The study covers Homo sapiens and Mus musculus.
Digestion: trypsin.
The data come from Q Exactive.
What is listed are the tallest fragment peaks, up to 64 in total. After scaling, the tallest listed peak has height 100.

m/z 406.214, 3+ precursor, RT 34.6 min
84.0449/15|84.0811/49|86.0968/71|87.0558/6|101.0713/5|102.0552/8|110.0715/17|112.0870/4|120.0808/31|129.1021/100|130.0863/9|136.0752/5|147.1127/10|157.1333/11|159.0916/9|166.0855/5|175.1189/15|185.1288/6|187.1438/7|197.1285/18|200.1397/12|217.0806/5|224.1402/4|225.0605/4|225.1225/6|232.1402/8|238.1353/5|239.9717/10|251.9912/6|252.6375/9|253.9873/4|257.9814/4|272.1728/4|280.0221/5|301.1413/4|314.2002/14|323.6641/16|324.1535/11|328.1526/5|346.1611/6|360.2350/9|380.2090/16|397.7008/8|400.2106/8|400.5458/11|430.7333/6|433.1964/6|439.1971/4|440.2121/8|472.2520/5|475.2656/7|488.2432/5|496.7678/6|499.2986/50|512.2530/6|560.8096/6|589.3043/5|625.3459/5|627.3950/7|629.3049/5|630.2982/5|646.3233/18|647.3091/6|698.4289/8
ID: QLDTLGNDKGR
Confidence in the match: 0.99
Modifications: none
Formula: C49H85N17O19
Monoisotopic mass: 1215.6208 Da
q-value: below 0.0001
Protein match: Keratin, type II cytoskeletal 4 (KRT4, P19013)
Observed mass: 1215.620 Da
Order not shown by the fragments: Q1-L2
Peak assignments:
imm(Q-NH3)	84.04
imm(K-NH3)	84.08
imm(L/I)	86.10
imm(N)	87.06
a1	101.07
imm(R-NH3)	112.09
y1	175.12
b2-H2O	224.14
b2-NH3	225.12
y2	232.14
y4 2+	238.14
y6 2+	323.66
y3	360.24
y7 2+	380.21
precursor-H2O 3+	400.21
precursor-H2O 3+ M+1	400.55
y8 2+	430.73
b4-H2O	440.21
y4	475.27
y9 2+	488.24
y5	589.30
y6-NH3	629.30
y6	646.32